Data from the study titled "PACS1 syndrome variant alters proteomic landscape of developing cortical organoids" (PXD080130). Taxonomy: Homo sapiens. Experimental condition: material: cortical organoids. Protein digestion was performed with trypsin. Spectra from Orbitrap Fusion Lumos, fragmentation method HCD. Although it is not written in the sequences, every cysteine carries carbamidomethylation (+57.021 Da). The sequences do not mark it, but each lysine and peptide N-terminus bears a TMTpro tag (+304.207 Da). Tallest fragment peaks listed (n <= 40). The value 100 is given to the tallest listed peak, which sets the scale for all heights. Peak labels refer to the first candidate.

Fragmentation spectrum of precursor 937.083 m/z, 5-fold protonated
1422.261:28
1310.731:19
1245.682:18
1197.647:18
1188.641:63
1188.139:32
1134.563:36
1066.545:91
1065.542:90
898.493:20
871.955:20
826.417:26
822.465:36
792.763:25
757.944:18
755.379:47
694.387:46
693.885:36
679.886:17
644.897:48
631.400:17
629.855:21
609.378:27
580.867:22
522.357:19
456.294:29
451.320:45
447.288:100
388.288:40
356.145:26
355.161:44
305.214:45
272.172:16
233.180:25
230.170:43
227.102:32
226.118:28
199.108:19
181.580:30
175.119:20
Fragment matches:
  175.119 y1
  199.108 PE-CO internal
  226.118 PQ internal
  227.102 PE internal
  305.214 whole tag
  355.161 EPQ internal
  356.145 PEE internal
  447.288 b3-H3PO4 2+
  580.867 b6-H3PO4 2+
  609.378 b7-H3PO4 2+
  629.855 b6 2+
  644.897 b8-H3PO4 2+
  693.885 b8 2+
  694.387 b8 2+ isotope
  755.379 y9
  757.944 b10-H3PO4 2+
  822.465 b11-H3PO4 2+
  826.417 y10
  1065.542 y13
  1066.545 y13 isotope
  1134.563 y14-H3PO4
  1188.139 y22-H3PO4 2+
  1188.641 y22-H3PO4 2+ isotope
Matches:
1. SKS(+79.97)PGLGAPEEPQEIPLKTERPDS(+79.97)PAAAPGSGGAPGR (favoured, 65%)
2. S(+79.97)KSPGLGAPEEPQEIPLKTERPDS(+79.97)PAAAPGSGGAPGR (outside chance, 25%)
The fragments leave the site open.
Source protein: Sal-like protein 3 (SALL3, Q9BXA9); Position in protein: 917-953